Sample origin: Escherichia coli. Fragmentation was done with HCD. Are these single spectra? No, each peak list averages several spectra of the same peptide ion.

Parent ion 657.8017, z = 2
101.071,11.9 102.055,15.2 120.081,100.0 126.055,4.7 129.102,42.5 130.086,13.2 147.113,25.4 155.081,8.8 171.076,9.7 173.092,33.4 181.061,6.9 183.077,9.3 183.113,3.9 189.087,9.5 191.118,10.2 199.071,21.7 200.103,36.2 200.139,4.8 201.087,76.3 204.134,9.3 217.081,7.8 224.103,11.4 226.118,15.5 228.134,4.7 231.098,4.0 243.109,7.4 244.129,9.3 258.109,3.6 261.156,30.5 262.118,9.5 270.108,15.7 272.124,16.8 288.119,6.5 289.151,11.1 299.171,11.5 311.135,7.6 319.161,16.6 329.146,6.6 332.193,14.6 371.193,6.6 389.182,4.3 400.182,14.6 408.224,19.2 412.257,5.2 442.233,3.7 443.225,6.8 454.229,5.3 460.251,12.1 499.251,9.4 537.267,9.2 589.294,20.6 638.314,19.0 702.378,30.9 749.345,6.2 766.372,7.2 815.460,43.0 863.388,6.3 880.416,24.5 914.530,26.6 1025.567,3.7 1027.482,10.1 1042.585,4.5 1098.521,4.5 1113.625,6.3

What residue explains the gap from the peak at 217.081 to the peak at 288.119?
Delta = 71.038; match: alanine (A) (residue mass 71.037).

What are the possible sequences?
#1 ESAFNQTEFNK (firm, 99%)

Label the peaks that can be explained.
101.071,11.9[imm. Q] 102.055,15.2[a1] 120.081,100.0[imm. F] 126.055,4.7[unassigned] 129.102,42.5[y1-18] 130.086,13.2[y1-17] 147.113,25.4[y1] 155.081,8.8[unassigned] 171.076,9.7[unassigned] 173.092,33.4[unassigned] 181.061,6.9[unassigned] 183.077,9.3[unassigned] 183.113,3.9[unassigned] 189.087,9.5[a2] 191.118,10.2[unassigned] 199.071,21.7[b2-18] 200.103,36.2[unassigned] 200.139,4.8[unassigned] 201.087,76.3[unassigned] 204.134,9.3[unassigned] 217.081,7.8[b2] 224.103,11.4[unassigned] 226.118,15.5[unassigned] 228.134,4.7[unassigned] 231.098,4.0[unassigned] 243.109,7.4[unassigned] 244.129,9.3[y2-17] 258.109,3.6[unassigned] 261.156,30.5[y2] 262.118,9.5[unassigned] 270.108,15.7[b3-18] 272.124,16.8[unassigned] 288.119,6.5[b3] 289.151,11.1[unassigned] 299.171,11.5[unassigned] 311.135,7.6[unassigned] 319.161,16.6[unassigned] 329.146,6.6[unassigned] 332.193,14.6[unassigned] 371.193,6.6[unassigned] 389.182,4.3[unassigned] 400.182,14.6[unassigned] 408.224,19.2[y3] 412.257,5.2[unassigned] 442.233,3.7[unassigned] 443.225,6.8[unassigned] 454.229,5.3[unassigned] 460.251,12.1[unassigned] 499.251,9.4[unassigned] 537.267,9.2[y4] 589.294,20.6[unassigned] 638.314,19.0[y5] 702.378,30.9[unassigned] 749.345,6.2[y6-17] 766.372,7.2[y6] 815.460,43.0[unassigned] 863.388,6.3[y7-17] 880.416,24.5[y7] 914.530,26.6[unassigned] 1025.567,3.7[unassigned] 1027.482,10.1[y8] 1042.585,4.5[unassigned] 1098.521,4.5[y9] 1113.625,6.3[unassigned]

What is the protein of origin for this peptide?
Relaxosome protein TraM (traM, P10026), residues 58 to 68.